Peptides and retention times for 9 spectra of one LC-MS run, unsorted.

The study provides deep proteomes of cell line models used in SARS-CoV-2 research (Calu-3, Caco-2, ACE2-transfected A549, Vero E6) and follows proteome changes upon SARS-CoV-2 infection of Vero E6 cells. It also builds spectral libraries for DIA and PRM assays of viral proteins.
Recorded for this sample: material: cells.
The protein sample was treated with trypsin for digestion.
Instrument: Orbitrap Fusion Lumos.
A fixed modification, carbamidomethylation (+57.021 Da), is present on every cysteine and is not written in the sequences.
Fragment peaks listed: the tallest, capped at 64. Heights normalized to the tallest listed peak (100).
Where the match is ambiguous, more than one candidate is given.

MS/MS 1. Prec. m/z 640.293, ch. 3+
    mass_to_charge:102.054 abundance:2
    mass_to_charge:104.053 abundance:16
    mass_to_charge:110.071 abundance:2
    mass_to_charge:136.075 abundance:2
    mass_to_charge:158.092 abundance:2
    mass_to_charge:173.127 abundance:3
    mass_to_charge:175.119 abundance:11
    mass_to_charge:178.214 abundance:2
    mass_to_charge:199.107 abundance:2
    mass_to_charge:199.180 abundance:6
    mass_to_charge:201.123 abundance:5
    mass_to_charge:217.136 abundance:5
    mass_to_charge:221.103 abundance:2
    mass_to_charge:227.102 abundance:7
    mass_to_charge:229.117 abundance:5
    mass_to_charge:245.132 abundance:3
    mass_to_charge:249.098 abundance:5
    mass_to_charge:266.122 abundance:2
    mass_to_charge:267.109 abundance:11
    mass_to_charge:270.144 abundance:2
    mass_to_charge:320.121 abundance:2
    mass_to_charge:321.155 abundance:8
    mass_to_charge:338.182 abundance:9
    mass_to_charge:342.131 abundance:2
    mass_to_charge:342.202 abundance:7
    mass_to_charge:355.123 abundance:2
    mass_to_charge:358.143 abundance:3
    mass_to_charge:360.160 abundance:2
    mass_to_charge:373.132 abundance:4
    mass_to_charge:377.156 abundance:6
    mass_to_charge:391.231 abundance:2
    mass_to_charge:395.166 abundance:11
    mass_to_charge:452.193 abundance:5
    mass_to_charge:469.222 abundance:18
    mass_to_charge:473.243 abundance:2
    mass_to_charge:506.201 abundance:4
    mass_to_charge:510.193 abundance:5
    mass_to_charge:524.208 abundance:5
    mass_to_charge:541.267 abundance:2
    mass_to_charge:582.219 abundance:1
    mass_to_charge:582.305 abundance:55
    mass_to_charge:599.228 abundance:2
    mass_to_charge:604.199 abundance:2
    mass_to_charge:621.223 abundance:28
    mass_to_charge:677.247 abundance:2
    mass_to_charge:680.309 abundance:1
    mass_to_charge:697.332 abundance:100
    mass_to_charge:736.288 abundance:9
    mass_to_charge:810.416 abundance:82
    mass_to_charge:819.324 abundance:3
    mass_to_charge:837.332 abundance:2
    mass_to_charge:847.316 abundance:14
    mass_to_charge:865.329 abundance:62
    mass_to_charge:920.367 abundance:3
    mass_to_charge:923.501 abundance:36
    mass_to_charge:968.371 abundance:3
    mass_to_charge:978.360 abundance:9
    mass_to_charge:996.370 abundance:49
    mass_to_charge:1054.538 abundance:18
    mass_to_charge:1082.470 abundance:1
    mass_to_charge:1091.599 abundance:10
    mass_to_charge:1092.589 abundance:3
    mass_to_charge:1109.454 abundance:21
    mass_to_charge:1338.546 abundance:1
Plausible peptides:
  EHQEDPEMLIDLMYR	secure
Fragment ions: 102.054 -> a1, 104.053 -> imm. M, 110.071 -> imm. H, 136.075 -> imm. Y, 158.092 -> y1-17, 175.119 -> y1, 199.107 -> internal PE-28, 201.123 -> internal ID-28, 217.136 -> internal ML-28, 227.102 -> internal PE, 229.117 -> internal ID, 245.132 -> internal ML, 249.098 -> b2-18, 266.122 -> internal HQ, 267.109 -> b2, 320.121 -> b5^2+, 321.155 -> y2-17, 338.182 -> y2, 342.131 -> internal EDP, 342.202 -> internal LID, 355.123 -> internal QED-18, 358.143 -> internal PEM, 360.160 -> internal DLM, 373.132 -> internal QED, 377.156 -> b3-18, 395.166 -> b3, 452.193 -> y3-17, 469.222 -> y3, 473.243 -> internal MLID, 506.201 -> b4-18, 510.193 -> internal HQED, 524.208 -> b4, 582.305 -> y4, 621.223 -> b5-18, 680.309 -> y5-17, 697.332 -> y5, 736.288 -> b6, 810.416 -> y6, 837.332 -> a7, 847.316 -> b7-18, 865.329 -> b7, 923.501 -> y7, 968.371 -> a8, 978.360 -> b8-18, 996.370 -> b8, 1054.538 -> y8, 1109.454 -> b9
RT (min): 14.0

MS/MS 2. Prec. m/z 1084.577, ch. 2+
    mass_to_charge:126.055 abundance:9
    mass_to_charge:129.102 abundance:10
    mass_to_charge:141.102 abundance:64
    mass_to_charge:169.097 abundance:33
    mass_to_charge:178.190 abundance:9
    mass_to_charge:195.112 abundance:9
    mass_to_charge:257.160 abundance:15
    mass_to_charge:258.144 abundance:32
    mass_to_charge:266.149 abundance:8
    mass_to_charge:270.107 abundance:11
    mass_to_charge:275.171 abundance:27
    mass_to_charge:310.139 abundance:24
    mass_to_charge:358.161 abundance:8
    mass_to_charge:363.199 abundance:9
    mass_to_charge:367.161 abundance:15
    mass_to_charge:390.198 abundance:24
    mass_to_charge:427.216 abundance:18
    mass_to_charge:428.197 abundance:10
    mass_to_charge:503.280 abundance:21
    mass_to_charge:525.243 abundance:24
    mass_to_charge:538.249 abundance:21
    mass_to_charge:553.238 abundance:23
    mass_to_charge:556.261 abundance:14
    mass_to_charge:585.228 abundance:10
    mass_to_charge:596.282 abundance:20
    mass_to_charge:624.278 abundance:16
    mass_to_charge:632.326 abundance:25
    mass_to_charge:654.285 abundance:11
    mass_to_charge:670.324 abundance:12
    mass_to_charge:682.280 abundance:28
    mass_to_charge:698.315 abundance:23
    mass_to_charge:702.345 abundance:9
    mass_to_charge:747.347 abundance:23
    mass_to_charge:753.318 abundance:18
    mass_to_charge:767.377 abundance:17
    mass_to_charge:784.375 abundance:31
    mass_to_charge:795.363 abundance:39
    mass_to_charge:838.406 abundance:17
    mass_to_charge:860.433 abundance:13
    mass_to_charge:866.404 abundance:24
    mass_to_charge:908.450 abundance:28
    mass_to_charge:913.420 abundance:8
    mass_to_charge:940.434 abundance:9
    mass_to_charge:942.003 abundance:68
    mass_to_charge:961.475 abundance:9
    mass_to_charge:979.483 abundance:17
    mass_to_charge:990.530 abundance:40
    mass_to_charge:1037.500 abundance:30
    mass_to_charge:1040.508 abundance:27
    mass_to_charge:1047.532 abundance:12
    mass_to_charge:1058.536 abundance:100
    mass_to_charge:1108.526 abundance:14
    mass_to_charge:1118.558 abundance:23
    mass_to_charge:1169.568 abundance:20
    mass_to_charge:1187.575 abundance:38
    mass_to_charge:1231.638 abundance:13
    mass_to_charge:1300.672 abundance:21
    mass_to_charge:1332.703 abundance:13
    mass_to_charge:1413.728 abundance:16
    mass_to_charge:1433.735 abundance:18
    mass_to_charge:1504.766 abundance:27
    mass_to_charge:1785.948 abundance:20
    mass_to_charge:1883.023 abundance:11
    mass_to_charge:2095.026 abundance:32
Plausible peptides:
  TSPPPAIATTIAMTLGNDLQR	secure
Fragment ions: 258.144 -> a3, 266.149 -> internal PPA, 363.199 -> internal PPPA, 702.345 -> y6, 942.003 -> y18^2+, 990.530 -> y19^2+, 1047.532 -> y9, 1118.558 -> y10, 1231.638 -> y11, 1332.703 -> y12, 1433.735 -> y13, 1504.766 -> y14, 1785.948 -> y17, 1883.023 -> y18
RT (min): 16.3

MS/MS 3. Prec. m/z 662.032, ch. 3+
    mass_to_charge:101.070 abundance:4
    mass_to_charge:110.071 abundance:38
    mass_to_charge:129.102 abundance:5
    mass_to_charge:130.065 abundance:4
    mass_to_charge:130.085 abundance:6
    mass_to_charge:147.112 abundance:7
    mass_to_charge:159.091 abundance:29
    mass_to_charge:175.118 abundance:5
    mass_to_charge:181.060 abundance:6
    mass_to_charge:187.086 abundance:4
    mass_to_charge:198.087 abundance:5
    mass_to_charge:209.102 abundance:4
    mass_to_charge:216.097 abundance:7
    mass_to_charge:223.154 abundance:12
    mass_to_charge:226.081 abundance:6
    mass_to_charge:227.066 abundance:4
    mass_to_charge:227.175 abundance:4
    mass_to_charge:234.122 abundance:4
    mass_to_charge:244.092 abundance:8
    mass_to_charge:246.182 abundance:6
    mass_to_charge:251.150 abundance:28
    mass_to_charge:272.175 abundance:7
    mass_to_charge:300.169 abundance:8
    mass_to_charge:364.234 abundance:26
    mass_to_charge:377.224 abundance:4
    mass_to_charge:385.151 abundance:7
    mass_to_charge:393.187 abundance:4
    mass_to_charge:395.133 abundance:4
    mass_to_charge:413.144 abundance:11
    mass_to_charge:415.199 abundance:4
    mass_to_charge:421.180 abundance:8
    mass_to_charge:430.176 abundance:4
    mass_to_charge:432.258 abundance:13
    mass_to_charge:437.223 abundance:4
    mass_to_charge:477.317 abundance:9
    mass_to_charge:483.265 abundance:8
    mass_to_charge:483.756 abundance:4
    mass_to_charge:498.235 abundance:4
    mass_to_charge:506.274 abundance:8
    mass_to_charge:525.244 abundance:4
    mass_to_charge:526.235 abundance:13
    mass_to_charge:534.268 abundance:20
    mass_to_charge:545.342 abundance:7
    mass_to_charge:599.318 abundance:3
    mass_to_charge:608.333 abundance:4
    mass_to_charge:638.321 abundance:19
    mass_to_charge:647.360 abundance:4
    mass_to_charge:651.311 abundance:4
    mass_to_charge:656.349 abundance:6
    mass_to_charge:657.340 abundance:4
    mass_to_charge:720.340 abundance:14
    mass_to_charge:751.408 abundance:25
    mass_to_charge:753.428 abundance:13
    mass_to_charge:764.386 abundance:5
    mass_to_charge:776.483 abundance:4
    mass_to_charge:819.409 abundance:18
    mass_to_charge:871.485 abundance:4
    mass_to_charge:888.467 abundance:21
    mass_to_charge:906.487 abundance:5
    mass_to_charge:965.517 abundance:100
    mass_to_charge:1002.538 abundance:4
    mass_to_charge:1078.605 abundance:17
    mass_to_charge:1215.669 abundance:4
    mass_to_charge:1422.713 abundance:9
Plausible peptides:
  QDWLILHIPDAHLWVK	secure
Fragment ions: 101.070 -> a1, 110.071 -> imm. H, 129.102 -> y1-18, 130.085 -> y1-17, 147.112 -> y1, 159.091 -> imm. W, 209.102 -> internal AH, 216.097 -> a2, 223.154 -> internal LH-28, 226.081 -> b2-18, 227.066 -> b2-17, 227.175 -> internal LI, 244.092 -> b2, 246.182 -> y2, 251.150 -> internal LH, 272.175 -> internal WL-28, 300.169 -> internal WL, 364.234 -> internal ILH, 377.224 -> y6^2+, 413.144 -> b3-17, 415.199 -> internal DWL, 421.180 -> internal PDAH, 430.176 -> b3, 432.258 -> y3, 477.317 -> internal LILH, 483.265 -> y8^2+, 525.244 -> b4-18, 526.235 -> b4-17, 534.268 -> internal PDAHL, 545.342 -> y4, 599.318 -> y10-18^2+, 608.333 -> y10^2+, 638.321 -> b5-18, 656.349 -> b5, 751.408 -> b6-18, 753.428 -> y6, 888.467 -> b7-18, 906.487 -> b7, 965.517 -> y8, 1002.538 -> b8-17, 1078.605 -> y9, 1215.669 -> y10, 1422.713 -> b12-17
RT (min): 14.9

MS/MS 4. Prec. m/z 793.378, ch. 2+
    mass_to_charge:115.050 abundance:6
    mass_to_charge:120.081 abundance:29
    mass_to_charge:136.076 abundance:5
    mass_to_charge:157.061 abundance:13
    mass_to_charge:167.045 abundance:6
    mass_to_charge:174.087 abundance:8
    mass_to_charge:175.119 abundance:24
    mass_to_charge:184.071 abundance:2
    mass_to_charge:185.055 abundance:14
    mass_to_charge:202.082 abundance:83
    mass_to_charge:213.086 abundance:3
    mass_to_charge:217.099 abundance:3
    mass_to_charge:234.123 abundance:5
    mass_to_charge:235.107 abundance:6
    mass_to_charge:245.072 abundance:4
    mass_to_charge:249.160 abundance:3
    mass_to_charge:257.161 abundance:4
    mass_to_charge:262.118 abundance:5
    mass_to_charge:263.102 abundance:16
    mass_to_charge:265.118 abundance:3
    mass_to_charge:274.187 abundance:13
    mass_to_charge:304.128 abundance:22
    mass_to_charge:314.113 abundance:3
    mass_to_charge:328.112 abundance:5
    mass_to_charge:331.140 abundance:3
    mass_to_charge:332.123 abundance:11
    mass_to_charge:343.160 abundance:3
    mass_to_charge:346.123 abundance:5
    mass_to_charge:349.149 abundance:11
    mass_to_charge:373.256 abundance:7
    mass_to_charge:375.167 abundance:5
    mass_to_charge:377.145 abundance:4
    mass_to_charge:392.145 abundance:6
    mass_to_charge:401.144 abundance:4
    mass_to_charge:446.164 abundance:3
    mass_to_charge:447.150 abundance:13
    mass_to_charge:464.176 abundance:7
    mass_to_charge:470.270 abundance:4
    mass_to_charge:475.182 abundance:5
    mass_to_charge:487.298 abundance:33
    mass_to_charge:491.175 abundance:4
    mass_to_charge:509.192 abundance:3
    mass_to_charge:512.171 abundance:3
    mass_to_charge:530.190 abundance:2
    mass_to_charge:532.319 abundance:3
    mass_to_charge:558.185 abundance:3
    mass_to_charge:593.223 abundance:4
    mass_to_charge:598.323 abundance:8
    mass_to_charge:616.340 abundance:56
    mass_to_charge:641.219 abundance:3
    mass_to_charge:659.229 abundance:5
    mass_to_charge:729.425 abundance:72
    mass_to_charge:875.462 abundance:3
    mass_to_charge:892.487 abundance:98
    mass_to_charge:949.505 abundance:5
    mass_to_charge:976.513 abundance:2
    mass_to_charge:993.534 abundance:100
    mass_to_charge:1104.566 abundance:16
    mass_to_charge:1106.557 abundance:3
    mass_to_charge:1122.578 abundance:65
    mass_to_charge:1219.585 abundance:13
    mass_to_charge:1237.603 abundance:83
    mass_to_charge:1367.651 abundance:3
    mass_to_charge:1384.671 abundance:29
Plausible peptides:
  SNFDETYIENVVR	secure
Fragment ions: 120.081 -> imm. F, 136.076 -> imm. Y, 174.087 -> a2, 175.119 -> y1, 184.071 -> b2-18, 185.055 -> b2-17, 202.082 -> b2, 234.123 -> internal NF-28, 235.107 -> internal FD-28, 257.161 -> y2-17, 262.118 -> internal NF, 263.102 -> internal FD, 265.118 -> internal TY, 274.187 -> y2, 328.112 -> internal DET-18, 331.140 -> b3-18, 332.123 -> b3-17, 343.160 -> internal ENV, 346.123 -> internal DET, 349.149 -> b3, 373.256 -> y3, 377.145 -> internal NFD, 392.145 -> internal FDE, 446.164 -> b4-18, 447.150 -> b4-17, 464.176 -> b4, 470.270 -> y4-17, 487.298 -> y4, 593.223 -> b5, 616.340 -> y5, 729.425 -> y6, 875.462 -> y7-17, 892.487 -> y7, 976.513 -> y8-17, 993.534 -> y8, 1104.566 -> y9-18, 1122.578 -> y9, 1219.585 -> y10-18, 1237.603 -> y10, 1367.651 -> y11-17, 1384.671 -> y11
RT (min): 12.1

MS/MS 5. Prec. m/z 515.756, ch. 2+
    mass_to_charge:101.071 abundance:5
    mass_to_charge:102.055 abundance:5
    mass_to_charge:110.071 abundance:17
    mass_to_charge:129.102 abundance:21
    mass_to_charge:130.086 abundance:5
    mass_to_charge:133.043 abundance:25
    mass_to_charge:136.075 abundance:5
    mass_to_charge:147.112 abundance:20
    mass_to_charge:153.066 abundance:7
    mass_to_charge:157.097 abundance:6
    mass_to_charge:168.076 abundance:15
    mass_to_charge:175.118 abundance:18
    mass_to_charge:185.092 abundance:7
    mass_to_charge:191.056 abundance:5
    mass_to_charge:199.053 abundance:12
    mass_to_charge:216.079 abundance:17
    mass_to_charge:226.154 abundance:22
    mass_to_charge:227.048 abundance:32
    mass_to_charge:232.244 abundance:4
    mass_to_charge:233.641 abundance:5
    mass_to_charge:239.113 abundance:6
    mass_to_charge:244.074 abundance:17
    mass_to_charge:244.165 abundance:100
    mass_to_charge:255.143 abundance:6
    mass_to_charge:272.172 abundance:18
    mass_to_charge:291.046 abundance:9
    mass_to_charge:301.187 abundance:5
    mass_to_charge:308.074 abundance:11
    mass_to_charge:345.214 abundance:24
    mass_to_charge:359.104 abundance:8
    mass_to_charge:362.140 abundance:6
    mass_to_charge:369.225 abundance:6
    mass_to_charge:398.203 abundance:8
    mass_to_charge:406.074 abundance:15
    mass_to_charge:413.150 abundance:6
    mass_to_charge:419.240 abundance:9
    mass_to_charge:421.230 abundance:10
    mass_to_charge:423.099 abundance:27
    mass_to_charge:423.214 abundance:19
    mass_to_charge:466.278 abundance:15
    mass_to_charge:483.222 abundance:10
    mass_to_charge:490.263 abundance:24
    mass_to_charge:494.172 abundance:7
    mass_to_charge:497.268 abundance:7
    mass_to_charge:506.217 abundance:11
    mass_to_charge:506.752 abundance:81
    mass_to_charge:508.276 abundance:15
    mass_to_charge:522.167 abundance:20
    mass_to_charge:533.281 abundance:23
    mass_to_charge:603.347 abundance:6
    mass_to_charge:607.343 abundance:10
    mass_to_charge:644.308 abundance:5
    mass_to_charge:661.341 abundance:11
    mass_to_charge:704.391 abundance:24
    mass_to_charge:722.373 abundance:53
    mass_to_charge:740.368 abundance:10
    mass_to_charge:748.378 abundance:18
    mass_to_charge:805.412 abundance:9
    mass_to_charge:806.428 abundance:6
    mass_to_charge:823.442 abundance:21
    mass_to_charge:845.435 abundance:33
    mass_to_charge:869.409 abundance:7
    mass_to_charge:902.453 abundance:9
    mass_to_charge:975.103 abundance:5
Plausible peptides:
  QGPSQNFPR	secure
Fragment ions: 101.071 -> a1, 168.076 -> b2-18, 175.118 -> y1, 255.143 -> a3, 272.172 -> y2, 419.240 -> y3, 423.214 -> y7^2+, 506.752 -> parent-18^2+, 533.281 -> y4, 644.308 -> y5-17, 661.341 -> y5, 748.378 -> y6, 845.435 -> y7, 902.453 -> y8
RT (min): 4.5

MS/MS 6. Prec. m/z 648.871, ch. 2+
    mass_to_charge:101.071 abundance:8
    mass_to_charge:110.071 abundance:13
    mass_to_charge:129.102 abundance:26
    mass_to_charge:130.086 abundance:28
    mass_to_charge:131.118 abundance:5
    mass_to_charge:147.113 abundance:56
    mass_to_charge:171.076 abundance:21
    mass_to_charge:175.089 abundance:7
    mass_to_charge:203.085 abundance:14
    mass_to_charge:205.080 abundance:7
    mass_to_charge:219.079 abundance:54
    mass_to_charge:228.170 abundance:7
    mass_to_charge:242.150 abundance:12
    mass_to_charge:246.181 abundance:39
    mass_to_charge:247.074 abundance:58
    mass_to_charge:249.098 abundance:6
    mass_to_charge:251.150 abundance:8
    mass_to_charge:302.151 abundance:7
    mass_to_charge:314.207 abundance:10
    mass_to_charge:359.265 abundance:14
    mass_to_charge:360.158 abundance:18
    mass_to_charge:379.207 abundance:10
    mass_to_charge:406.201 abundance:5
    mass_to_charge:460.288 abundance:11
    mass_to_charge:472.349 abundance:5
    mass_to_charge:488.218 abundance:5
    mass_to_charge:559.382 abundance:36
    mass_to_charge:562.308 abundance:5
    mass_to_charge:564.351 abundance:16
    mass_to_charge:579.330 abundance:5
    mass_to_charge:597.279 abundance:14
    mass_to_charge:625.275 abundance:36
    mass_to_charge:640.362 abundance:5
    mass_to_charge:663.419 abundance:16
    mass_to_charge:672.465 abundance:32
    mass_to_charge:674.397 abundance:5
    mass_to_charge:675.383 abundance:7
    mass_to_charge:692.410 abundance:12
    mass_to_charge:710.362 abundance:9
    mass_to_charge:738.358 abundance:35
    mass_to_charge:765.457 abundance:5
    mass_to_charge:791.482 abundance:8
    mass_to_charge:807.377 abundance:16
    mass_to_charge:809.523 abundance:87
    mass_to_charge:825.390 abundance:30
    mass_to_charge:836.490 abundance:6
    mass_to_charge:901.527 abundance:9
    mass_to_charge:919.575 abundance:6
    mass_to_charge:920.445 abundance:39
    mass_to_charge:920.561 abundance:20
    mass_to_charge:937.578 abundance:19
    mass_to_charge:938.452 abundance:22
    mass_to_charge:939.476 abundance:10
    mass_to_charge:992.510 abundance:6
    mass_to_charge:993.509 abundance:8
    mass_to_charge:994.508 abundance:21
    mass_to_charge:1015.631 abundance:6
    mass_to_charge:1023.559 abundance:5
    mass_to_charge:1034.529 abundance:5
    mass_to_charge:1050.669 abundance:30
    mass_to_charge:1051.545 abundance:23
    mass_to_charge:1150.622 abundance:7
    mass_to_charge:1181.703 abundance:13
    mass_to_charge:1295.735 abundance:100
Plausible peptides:
  DMLQHISLLVK	secure
Fragment ions: 101.071 -> imm. Q, 110.071 -> imm. H, 129.102 -> y1-18, 130.086 -> y1-17, 147.113 -> y1, 219.079 -> a2, 228.170 -> y2-18, 242.150 -> internal LQ, 246.181 -> y2, 247.074 -> b2, 251.150 -> internal HI, 314.207 -> internal ISL, 359.265 -> y3, 360.158 -> b3, 379.207 -> internal LQH, 460.288 -> y8-18^2+, 472.349 -> y4, 488.218 -> b4, 559.382 -> y5, 597.279 -> a5, 625.275 -> b5, 640.362 -> parent-17^2+, 672.465 -> y6, 710.362 -> a6, 738.358 -> b6, 807.377 -> b7-18, 809.523 -> y7, 825.390 -> b7, 919.575 -> y8-18, 920.561 -> y8-17, 937.578 -> y8, 1034.529 -> b9-17, 1050.669 -> y9, 1150.622 -> b10, 1181.703 -> y10
RT (min): 12.6

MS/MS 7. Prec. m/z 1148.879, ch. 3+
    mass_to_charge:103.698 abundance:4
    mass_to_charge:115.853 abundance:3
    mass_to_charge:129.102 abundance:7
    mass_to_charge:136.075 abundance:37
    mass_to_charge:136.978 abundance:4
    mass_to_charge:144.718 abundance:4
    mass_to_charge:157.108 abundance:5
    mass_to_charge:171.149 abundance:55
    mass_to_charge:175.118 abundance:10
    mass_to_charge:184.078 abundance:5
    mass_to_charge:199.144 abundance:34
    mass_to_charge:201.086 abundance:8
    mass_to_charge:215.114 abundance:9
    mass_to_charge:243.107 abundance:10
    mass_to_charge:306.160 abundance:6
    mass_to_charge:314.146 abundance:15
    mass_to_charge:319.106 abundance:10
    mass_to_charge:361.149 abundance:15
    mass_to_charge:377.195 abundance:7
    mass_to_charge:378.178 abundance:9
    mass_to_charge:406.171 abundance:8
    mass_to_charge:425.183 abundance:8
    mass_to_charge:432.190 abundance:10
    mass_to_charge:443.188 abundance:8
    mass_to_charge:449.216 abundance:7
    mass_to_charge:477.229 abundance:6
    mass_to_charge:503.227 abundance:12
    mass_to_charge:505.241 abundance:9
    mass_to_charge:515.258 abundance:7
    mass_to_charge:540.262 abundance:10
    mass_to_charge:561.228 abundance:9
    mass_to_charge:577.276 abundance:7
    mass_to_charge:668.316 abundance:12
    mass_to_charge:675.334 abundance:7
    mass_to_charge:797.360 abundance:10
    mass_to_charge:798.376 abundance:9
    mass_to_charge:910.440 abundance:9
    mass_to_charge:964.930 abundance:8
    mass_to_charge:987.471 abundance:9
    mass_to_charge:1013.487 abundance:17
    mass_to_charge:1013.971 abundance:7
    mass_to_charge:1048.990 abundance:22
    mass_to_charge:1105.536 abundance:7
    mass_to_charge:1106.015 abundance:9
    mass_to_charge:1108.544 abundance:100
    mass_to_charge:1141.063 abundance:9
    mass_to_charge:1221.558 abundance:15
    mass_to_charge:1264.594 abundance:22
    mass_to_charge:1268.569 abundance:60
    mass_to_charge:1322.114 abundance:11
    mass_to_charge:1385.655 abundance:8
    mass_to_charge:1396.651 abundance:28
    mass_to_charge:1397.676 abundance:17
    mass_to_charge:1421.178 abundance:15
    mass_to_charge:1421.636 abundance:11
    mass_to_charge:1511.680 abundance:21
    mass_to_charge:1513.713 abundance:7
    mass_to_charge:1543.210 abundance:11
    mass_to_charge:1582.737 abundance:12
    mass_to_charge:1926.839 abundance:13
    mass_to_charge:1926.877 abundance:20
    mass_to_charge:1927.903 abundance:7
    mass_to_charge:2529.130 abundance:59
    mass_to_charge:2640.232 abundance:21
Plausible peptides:
  VVYGGGAAEISCALAVSQEADKCPTLEQYAMR	secure
Fragment ions: 136.075 -> imm. Y, 157.108 -> y1-18, 171.149 -> a2, 175.118 -> y1, 199.144 -> b2, 201.086 -> internal AE, 243.107 -> internal GGGA, 306.160 -> y2, 319.106 -> internal SCA, 377.195 -> y3, 432.190 -> internal ISCA, 515.258 -> b6-18, 540.262 -> y4, 668.316 -> y5, 675.334 -> b8, 797.360 -> y6, 910.440 -> y7, 1013.487 -> y17^2+, 1048.990 -> y18^2+, 1105.536 -> y19^2+, 1108.544 -> y9, 1141.063 -> y20^2+, 1264.594 -> y22^2+, 1268.569 -> y10, 1385.655 -> y24^2+, 1396.651 -> y11, 1421.178 -> y25^2+, 1511.680 -> y12, 1513.713 -> y28^2+, 1582.737 -> y13, 1926.877 -> y16
RT (min): 13.6

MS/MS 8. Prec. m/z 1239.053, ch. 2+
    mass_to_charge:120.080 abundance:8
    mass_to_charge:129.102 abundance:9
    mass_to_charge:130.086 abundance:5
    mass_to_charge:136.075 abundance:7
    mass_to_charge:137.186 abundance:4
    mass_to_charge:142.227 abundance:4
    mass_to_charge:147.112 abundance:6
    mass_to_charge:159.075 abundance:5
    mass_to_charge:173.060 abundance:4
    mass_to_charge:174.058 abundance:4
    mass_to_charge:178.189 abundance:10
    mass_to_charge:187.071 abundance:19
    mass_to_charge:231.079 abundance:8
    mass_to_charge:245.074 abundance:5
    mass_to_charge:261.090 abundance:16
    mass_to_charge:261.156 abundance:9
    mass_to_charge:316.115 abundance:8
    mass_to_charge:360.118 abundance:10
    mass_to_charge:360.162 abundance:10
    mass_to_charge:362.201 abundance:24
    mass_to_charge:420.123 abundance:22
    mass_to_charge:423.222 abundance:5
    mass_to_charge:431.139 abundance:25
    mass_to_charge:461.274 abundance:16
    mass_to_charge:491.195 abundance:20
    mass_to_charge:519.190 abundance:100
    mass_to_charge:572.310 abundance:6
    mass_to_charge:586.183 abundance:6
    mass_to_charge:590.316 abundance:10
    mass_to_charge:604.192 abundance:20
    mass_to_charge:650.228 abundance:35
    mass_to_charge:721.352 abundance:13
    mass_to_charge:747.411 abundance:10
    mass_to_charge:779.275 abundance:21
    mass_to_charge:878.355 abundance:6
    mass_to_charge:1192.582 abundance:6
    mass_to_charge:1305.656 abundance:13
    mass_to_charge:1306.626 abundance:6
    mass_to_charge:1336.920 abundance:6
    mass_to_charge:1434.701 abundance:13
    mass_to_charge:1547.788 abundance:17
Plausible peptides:
  [Acetyl]-MGEEDYYLELCERPVQFEK	secure
Fragment ions: 120.080 -> imm. F, 129.102 -> y1-18, 130.086 -> y1-17, 136.075 -> imm. Y, 147.112 -> y1, 174.058 -> b1, 231.079 -> b2, 316.115 -> internal GEE, 360.118 -> b3, 423.222 -> y3, 431.139 -> internal GEED, 586.183 -> b5-18, 604.192 -> b5, 747.411 -> y6, 1192.582 -> y9, 1305.656 -> y10, 1434.701 -> y11, 1547.788 -> y12
RT (min): 14.4

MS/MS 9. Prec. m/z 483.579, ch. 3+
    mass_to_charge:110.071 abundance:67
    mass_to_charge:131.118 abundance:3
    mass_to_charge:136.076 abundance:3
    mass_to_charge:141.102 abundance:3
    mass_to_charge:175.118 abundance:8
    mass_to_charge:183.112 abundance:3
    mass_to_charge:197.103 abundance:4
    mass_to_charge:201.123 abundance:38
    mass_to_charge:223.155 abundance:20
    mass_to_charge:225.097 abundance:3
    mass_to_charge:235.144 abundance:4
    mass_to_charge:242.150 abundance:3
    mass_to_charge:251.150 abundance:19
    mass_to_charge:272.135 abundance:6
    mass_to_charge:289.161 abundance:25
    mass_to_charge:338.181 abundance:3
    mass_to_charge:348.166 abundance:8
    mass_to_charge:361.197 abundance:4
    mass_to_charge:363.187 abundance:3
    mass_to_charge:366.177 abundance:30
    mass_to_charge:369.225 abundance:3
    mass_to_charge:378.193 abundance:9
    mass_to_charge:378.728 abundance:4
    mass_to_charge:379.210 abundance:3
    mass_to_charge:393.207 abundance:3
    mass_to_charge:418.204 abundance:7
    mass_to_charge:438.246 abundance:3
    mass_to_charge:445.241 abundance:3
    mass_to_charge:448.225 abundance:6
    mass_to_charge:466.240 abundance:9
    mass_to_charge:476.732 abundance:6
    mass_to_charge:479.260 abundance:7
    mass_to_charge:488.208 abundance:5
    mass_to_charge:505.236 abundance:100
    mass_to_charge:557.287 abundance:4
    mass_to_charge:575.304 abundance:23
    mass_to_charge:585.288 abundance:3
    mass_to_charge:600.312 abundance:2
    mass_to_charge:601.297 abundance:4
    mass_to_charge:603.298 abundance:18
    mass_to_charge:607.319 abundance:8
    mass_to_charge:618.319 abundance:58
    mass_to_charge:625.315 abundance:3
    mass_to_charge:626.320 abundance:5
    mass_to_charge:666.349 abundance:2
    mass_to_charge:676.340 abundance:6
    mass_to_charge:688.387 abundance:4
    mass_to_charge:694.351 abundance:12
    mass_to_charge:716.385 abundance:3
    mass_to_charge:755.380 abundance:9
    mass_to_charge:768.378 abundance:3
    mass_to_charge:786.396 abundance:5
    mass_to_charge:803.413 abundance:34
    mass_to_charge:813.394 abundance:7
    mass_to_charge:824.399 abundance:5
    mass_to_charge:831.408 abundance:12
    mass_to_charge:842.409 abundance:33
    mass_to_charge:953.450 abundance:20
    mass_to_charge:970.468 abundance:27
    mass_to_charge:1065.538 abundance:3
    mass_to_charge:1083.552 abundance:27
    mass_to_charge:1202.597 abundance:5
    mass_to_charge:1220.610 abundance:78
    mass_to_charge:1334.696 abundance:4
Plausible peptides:
  DLHIQSHISENR	secure
Fragment ions: 110.071 -> imm. H, 175.118 -> y1, 197.103 -> internal SH-28, 201.123 -> a2, 223.155 -> internal LH-28, 225.097 -> internal SH, 242.150 -> internal IQ, 251.150 -> internal LH, 272.135 -> y2-17, 289.161 -> y2, 338.181 -> a3, 348.166 -> b3-18, 366.177 -> b3, 378.193 -> y6^2+, 379.210 -> internal HIQ, 418.204 -> y3, 466.240 -> internal HIQS, 476.732 -> y8-18^2+, 479.260 -> b4, 488.208 -> y4-17, 505.236 -> y4, 600.312 -> y5-18, 601.297 -> y5-17, 607.319 -> b5, 618.319 -> y5, 676.340 -> b6-18, 694.351 -> b6, 755.380 -> y6, 803.413 -> a7, 813.394 -> b7-18, 824.399 -> y7-18, 831.408 -> b7, 842.409 -> y7, 953.450 -> y8-17, 970.468 -> y8, 1065.538 -> y9-18, 1083.552 -> y9, 1202.597 -> y10-18, 1220.610 -> y10
RT (min): 5.0